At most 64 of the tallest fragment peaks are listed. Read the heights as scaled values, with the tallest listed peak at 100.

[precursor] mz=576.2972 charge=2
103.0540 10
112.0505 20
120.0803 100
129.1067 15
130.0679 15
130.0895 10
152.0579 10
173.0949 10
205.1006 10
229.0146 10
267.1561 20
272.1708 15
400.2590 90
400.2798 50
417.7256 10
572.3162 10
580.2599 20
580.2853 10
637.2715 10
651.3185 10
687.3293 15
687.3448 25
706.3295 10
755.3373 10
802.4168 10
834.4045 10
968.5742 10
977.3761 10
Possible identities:
* LGFFDGDPRK - 90%
Mods: none
Molecular formula: C53H78N14O15
Theoretical neutral mass: 1150.5771 Da
Precursor mass error: +2.4 ppm
Precursor neutral mass: 1150.580 Da
Residues the ladder does not order: L1-F3, G6-D7, P8-K10
Identified fragments: imm F (120.08); y3 (400.26); y6 (687.34); y1-NH3 (130.09); GF internal (205.10); y5 (572.32); b5 (580.29); y7 (834.40)

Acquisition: The origin of the sample is Cannabis sativa. About 50 mg hypocotyl lysed (PreOmics iST), homogenized, sequentially extracted into 3 cell wall protein fractions, Bradford quantified, 50 µg digested (iST); nanoLC (Eksigent NanoLC-425) coupled to TripleTOF 6600+. Recorded for this sample: material: hypocotyl; treatment: control. The proteins had been digested by trypsin. Instrument: TripleTOF 6600 (fragmentation by CID).